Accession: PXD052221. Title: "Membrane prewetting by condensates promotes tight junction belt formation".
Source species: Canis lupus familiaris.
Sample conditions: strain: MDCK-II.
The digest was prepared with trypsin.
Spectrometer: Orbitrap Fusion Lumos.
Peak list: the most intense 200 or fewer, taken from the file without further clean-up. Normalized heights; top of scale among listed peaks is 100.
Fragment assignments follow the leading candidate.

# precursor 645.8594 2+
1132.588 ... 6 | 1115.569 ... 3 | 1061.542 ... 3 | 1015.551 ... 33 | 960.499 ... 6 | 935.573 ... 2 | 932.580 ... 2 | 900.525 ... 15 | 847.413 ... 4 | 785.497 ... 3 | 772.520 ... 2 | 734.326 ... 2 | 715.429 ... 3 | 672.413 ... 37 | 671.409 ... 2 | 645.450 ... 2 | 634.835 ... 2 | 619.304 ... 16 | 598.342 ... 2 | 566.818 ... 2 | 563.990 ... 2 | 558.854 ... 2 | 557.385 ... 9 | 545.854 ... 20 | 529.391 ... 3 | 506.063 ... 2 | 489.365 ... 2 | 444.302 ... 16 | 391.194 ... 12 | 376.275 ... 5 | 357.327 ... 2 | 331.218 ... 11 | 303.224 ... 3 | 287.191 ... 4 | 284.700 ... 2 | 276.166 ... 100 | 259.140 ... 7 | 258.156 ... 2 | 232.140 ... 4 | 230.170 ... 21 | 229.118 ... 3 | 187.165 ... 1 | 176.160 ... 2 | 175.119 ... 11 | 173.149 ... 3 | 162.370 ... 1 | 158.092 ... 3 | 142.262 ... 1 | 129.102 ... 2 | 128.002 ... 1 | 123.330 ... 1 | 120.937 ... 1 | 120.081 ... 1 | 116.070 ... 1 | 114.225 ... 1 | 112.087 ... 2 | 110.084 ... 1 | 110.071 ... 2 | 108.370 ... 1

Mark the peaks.
Imm-R-NH3: 112.09
y1-NH3: 158.09
y1: 175.12
int(LD): 229.12
intact tag: 230.17
y2-H2O: 258.16
y2-NH3: 259.14
y2: 276.17
a1: 303.22
b1: 331.22
y3: 391.19
b2: 444.30
a3: 529.39
b3: 557.39
y5: 619.30
b4: 672.41
y6: 734.33
b5: 785.50
y7: 847.41
b6: 900.53
y8: 960.50
b7: 1015.55

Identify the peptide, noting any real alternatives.
#1 [TMT6plex]-TLLDIDN[Deamidated]TR: 0.90
#2 [TMT6plex]-TLLDLDN[Deamidated]TR: 0.10
I/L variants: identical fragment masses.

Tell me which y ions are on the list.
y1, y2, y3, y5, y6, y7 and y8.